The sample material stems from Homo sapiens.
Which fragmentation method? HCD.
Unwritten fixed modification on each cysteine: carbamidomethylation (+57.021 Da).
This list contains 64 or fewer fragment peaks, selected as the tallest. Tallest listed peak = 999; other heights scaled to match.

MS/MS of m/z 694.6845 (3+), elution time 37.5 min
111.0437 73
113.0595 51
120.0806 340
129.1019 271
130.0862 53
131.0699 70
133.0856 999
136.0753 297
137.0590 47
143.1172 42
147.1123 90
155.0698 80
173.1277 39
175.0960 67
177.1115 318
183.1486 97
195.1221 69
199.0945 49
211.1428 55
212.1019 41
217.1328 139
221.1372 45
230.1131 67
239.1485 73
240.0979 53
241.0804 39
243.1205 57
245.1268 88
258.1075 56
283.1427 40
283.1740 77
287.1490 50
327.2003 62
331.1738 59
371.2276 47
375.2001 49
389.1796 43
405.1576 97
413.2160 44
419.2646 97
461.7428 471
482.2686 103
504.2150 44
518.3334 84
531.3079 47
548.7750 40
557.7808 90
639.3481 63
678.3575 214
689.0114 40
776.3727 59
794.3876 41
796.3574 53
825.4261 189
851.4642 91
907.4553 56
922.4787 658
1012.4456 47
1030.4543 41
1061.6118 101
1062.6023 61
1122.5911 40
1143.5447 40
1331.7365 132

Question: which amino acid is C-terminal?
K, that is, lysine.

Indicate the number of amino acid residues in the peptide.
17 residues in total.

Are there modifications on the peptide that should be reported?
No modification to report.

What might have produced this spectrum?
QETYKYFSLPFCVGSKK
ID confidence: confident, 99%

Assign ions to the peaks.
mz,ion
120.0806,imm F
129.1019,y1-H2O
130.0862,y1-NH3
136.0753,imm Y
147.1123,y1
183.1486,internal LP-CO
211.1428,internal LP
217.1328,internal PF-CO
230.1131,a2
240.0979,b2-H2O
241.0804,b2-NH3
245.1268,internal PF
258.1075,b2
405.1576,internal PFC
413.2160,y7++
419.2646,y4
461.7428,y8++
518.3334,y5
678.3575,y6
689.0114,prec-NH3+++
825.4261,y7
922.4787,y8
1030.4543,b8-NH3
1122.5911,y10

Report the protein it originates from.
Transmembrane 9 superfamily member 3 (TM9SF3, Q9HD45), residues 55 to 71.

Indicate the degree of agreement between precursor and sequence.
m/z calculated: 694.6837. Resulting error: +1.2 ppm.

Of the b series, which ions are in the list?
b2.